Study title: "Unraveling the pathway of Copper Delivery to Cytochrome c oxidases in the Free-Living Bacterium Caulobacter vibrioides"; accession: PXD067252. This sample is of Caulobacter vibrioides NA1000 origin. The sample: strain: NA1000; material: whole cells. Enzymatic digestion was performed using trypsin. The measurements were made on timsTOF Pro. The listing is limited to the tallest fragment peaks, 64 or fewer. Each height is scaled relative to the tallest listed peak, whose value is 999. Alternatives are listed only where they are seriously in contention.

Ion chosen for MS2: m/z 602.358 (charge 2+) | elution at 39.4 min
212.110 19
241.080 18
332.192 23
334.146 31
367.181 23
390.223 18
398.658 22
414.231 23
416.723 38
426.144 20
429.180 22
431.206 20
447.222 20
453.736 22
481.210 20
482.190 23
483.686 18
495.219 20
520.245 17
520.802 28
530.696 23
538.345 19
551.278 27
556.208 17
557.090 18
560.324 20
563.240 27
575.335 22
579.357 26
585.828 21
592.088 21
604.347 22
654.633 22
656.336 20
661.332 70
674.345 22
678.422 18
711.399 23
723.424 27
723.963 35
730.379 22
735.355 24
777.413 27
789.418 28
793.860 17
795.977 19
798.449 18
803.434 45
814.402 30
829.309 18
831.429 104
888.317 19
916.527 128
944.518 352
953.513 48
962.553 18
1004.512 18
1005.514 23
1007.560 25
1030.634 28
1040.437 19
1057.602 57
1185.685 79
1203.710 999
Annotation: 1203.71 -> precursor; 944.52 -> b8; 916.53 -> y8-H2O; 831.43 -> b7; 661.33 -> b5; 1057.60 -> b9; 814.40 -> b7-NH3; 520.80 -> b9-NH3++; 447.22 -> internal-FELG
Top candidate: RLDFELGIIK
Conf.: very likely
Share of listed intensity explained: 57%
Cleavages seen: 4 of 9
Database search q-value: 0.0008
From protein: DNA polymerase III subunit alpha (dnaE1, B8GWS6)
Measured neutral mass: 1202.701 Da
Stretches of unproven order: R1-E5, L6-G7